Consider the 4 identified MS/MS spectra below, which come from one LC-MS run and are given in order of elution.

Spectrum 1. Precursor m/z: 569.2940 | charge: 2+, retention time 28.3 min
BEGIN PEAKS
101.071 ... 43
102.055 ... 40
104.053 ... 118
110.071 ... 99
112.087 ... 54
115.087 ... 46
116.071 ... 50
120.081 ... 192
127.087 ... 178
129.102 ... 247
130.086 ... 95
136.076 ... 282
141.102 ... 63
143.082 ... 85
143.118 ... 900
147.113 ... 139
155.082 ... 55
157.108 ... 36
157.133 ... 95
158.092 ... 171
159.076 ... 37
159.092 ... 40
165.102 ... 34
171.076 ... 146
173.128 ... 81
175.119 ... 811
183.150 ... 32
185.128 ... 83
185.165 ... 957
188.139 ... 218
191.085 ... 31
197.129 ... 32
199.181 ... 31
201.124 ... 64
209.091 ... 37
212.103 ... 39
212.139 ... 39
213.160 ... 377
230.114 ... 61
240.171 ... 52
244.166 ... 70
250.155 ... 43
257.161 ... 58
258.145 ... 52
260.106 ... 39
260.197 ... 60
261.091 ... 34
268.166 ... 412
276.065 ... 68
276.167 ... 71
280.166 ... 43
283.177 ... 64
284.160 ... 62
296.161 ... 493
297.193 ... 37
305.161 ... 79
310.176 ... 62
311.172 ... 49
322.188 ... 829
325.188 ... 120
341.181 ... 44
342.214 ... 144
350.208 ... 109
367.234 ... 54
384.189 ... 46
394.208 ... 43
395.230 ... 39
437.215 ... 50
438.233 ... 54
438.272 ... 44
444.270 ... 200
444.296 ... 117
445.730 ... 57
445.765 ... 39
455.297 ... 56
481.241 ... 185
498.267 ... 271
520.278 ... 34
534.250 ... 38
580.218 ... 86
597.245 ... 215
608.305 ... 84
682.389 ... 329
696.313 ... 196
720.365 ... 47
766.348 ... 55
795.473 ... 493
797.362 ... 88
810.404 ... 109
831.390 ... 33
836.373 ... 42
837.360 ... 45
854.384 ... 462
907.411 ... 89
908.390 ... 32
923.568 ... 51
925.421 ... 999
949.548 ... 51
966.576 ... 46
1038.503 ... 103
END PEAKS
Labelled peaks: 175.119 = y1; 322.188 = y2; 437.215 = y3; 597.245 = y4; 696.313 = y5; 797.362 = y6; 854.384 = y7; 925.421 = y8; 1038.503 = y9; 213.160 = b2; 157.108 = y1-18; 158.092 = y1-17; 305.161 = y2-17; 580.218 = y4-17; 836.373 = y7-18; 837.360 = y7-17; 907.411 = y8-18; 908.390 = y8-17; 185.165 = a2; 157.133 = internal LA-28; 159.076 = internal GT; 173.128 = internal TV-28; 185.128 = internal LA; 201.124 = internal TV; 212.103 = internal AGT-18; 230.114 = internal AGT; 258.145 = internal GTV; 260.106 = internal VC[+57.0215]; 276.065 = internal C[+57.0215]D; 112.087 = immonium R-17; 120.081 = immonium F
Peptide candidates:
1) VLAGTVC[+57.0215]DFR (90%)

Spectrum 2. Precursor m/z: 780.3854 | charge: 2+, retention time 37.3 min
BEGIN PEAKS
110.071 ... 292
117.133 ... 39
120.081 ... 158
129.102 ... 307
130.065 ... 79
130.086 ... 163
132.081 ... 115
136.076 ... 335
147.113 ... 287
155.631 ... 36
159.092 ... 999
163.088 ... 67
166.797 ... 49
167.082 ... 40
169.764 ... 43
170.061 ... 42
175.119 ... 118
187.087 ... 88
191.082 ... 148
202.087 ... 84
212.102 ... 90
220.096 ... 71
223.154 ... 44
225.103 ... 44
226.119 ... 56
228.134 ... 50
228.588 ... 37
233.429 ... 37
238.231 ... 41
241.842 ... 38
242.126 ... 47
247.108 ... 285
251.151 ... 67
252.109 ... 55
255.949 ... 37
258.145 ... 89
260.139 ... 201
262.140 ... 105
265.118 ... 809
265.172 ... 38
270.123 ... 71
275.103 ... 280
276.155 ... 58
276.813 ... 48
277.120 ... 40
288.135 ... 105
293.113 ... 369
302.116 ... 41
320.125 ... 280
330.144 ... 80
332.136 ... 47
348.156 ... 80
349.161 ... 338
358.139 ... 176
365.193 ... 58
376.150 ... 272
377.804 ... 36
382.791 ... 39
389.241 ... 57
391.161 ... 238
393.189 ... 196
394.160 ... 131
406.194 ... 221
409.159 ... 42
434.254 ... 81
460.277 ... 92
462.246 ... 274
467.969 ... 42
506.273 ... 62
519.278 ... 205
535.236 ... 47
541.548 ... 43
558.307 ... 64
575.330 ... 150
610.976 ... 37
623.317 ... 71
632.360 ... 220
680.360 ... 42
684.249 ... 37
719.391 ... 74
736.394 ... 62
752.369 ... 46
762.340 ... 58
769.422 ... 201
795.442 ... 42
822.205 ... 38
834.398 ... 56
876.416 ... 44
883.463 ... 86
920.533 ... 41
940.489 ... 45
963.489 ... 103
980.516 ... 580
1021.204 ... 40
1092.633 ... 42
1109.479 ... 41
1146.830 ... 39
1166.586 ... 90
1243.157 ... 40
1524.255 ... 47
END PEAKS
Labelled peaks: 147.113 = y1; 262.140 = y2; 406.194 = y4; 519.278 = y5; 632.360 = y6; 769.422 = y7; 883.463 = y8; 980.516 = y9; 1166.586 = y10; 293.113 = b2; 394.160 = b3; 129.102 = y1-18; 130.086 = y1-17; 963.489 = y9-17; 275.103 = b2-18; 376.150 = b3-18; 265.118 = a2; 212.102 = internal PN; 223.154 = internal HL-28; 251.151 = internal HL; 252.109 = internal NH; 258.145 = internal LGS; 260.139 = internal TW-28; 270.123 = internal TW-18; 288.135 = internal TW; 349.161 = internal PNH; 365.193 = internal NHL; 462.246 = internal PNHL; 575.330 = internal PNHLL; 110.071 = immonium H; 136.076 = immonium Y; 159.092 = immonium W
Peptide candidates:
1) EYTWPNHLLGSDK (90%)

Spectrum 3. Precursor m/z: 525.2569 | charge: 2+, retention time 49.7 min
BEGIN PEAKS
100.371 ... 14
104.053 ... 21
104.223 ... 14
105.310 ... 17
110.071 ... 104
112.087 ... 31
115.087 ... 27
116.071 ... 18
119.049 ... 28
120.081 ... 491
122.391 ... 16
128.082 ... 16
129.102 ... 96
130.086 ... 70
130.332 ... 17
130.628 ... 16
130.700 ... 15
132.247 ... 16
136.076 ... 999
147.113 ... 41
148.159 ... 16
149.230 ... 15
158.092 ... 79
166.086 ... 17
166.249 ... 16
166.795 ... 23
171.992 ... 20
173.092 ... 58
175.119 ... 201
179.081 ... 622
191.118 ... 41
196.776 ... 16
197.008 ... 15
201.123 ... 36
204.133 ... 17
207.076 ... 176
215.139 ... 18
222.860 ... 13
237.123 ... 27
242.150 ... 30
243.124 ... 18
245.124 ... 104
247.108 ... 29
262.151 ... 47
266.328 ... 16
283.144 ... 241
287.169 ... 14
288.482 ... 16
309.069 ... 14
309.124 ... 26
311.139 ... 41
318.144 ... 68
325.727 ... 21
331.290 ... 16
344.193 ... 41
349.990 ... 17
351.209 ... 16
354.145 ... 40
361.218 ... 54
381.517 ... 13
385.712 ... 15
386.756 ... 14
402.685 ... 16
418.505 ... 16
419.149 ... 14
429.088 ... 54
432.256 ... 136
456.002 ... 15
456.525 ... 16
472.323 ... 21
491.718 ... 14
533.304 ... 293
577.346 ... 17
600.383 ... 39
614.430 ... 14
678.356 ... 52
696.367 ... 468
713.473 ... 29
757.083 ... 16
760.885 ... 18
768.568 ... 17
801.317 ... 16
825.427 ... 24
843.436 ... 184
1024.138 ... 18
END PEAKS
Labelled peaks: 175.119 = y1; 262.151 = y2; 361.218 = y3; 432.256 = y4; 533.304 = y5; 696.367 = y6; 843.436 = y7; 207.076 = b1; 354.145 = b2; 158.092 = y1-17; 245.124 = y2-17; 344.193 = y3-17; 678.356 = y6-18; 825.427 = y7-18; 179.081 = a1; 173.092 = internal TA; 283.144 = internal FY-28; 311.139 = internal FY; 112.087 = immonium R-17; 120.081 = immonium F; 136.076 = immonium Y
Peptide candidates:
1) [+43.0058]-YFYTAVSR (99%)

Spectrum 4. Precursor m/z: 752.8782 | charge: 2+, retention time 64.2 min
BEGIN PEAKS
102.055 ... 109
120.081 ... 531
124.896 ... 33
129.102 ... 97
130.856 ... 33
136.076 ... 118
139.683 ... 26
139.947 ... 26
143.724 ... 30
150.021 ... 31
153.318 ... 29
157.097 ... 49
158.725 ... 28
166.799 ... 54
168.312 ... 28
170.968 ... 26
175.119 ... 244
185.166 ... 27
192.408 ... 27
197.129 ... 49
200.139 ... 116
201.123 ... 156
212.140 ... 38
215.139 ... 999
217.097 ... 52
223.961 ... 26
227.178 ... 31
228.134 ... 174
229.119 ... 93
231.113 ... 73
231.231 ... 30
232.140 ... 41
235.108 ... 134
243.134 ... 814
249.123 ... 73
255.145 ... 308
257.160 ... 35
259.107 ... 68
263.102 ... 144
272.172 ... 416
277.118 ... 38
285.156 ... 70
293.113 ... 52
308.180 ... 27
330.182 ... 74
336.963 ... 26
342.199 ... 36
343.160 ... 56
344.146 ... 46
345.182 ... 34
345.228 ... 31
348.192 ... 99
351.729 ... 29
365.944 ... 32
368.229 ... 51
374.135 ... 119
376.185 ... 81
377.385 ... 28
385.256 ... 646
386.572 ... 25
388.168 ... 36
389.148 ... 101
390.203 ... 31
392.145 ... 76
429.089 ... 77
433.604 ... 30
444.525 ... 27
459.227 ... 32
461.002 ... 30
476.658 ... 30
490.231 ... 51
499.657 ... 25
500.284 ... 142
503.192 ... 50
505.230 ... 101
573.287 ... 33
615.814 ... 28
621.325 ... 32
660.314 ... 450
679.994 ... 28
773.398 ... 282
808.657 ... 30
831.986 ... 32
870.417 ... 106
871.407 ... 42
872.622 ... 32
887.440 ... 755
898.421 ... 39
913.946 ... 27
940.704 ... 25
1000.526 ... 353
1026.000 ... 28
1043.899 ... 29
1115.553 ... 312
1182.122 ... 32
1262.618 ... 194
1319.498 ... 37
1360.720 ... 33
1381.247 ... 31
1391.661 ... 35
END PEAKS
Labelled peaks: 175.119 = y1; 272.172 = y2; 385.256 = y3; 500.284 = y4; 660.314 = y5; 773.398 = y6; 887.440 = y7; 1000.526 = y8; 1115.553 = y9; 1262.618 = y10; 1391.661 = y11; 243.134 = b2; 390.203 = b3; 505.230 = b4; 255.145 = y2-17; 368.229 = y3-17; 870.417 = y7-17; 215.139 = a2; 200.139 = internal IN-28; 201.123 = internal DI-28; 228.134 = internal IN; 229.119 = internal DI; 235.108 = internal FD-28; 249.123 = internal EF-28; 259.107 = internal EF-18; 263.102 = internal FD; 277.118 = internal EF; 343.160 = internal DIN; 374.135 = internal EFD-18; 376.185 = internal FDI; 388.168 = internal NIC[+57.0215]; 389.148 = internal IC[+57.0215]D; 392.145 = internal EFD; 490.231 = internal FDIN; 503.192 = internal NIC[+57.0215]D; 102.055 = immonium E; 120.081 = immonium F
Peptide candidates:
1) LEFDINIC[+57.0215]DLPR (99%)

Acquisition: Sample from Homo sapiens. Recorded for this sample: clinical group: histologically normal; time: adult; material: CD4+ T cells; extract: basic reversed-phase peptide fractionation; method: basic reversed-phase fractionation, LTQ Orbitrap Velos; fraction: 23. The method of fragmentation was HCD.